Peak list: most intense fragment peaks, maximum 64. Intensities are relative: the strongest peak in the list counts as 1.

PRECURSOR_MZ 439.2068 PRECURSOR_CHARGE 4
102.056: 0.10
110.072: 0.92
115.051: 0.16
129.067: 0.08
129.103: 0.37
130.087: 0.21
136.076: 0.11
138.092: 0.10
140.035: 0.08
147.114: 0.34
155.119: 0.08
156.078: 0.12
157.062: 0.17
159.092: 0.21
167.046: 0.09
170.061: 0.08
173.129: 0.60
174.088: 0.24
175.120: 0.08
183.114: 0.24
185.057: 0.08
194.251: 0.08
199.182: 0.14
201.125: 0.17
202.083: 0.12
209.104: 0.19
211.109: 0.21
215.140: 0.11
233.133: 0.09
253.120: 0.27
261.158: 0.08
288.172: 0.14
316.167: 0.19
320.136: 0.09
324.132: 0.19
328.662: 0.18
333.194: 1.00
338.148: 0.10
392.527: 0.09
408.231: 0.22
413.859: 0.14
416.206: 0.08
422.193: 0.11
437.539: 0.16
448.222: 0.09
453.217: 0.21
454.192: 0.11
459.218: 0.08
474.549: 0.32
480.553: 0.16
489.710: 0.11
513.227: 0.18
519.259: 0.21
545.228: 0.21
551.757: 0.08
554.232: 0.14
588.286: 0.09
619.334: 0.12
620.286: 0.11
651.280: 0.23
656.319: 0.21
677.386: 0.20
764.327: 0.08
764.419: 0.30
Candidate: NSIEAHM(+15.99)EAVHADWK (99%)
Molecular formula: C75H112N22O25S
Error: +5.2 ppm
Intensity explained: 60%
Cleavages seen: 10 of 14
Protein: Periplakin (PPL, O60437)
Residues the ladder does not order: N1-S2, M7-V10
Peak assignments:
- 102.056: imm(E)
- 110.072: imm(H)
- 129.103: y1-H2O+
- 130.087: y1-NH3+
- 147.114: y1+
- 159.092: imm(W)
- 173.129: int SI-CO
- 174.088: a2+
- 183.114: int SI-H2O
- 185.057: b2-NH3+
- 201.125: int SI
- 202.083: b2+
- 209.104: int AH
- 316.167: y2-NH3+
- 320.136: int EAH-H2O
- 324.132: int HAD
- 328.662: y5++
- 333.194: y2+
- 338.148: int EAH
- 413.859: y10+++
- 437.539: y11+++
- 448.222: y3+
- 474.549: b13+++
- 480.553: y12+++
- 519.259: y4+
- 551.757: y9++
- 588.286: y10-CH4SO++
- 620.286: y10++
- 656.319: y5+

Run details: Biological source: Homo sapiens. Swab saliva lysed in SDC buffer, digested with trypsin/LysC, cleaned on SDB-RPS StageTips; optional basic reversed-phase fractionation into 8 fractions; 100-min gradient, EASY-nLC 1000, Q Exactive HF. Sample conditions: material: saliva; clinical group: healthy. enzyme=trypsin. Precursor fragmentation: HCD.